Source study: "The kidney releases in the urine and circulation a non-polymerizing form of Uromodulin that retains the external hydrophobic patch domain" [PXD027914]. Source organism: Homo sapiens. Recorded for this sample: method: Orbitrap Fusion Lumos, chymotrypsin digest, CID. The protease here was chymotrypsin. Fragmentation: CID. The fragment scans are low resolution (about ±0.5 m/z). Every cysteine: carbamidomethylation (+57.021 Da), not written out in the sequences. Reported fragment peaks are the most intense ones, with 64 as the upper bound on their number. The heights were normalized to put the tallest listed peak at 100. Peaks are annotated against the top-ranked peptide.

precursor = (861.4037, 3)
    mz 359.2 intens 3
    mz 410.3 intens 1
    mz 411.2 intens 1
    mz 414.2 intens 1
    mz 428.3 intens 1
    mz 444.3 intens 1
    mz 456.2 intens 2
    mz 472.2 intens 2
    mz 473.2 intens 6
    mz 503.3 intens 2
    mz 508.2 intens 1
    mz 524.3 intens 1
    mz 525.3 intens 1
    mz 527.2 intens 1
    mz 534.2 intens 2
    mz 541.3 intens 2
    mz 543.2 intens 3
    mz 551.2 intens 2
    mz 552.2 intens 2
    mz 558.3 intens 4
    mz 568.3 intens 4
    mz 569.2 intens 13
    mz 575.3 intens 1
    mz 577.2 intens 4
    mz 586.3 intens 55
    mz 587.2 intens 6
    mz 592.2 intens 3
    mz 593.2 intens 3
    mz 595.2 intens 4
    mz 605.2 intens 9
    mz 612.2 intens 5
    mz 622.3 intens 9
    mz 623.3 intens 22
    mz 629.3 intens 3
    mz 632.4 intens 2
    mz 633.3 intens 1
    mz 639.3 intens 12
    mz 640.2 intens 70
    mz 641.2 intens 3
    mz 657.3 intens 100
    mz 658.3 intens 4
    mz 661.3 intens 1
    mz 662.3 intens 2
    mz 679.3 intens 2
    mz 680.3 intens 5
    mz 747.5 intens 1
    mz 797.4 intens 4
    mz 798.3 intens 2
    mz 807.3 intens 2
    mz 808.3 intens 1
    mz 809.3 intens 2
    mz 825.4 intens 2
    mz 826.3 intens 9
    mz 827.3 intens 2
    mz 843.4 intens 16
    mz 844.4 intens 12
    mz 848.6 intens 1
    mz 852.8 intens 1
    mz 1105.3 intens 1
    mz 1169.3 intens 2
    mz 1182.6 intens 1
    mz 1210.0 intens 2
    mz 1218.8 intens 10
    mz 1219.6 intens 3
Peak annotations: 503.3 is y4 | 797.4 is b7 | 1169.3 is b19++ | 1218.8 is b20++ | 798.3 is b7 13C
Plausible peptides:
- SLPELEQQQEQQQEQQQEQVQ 60%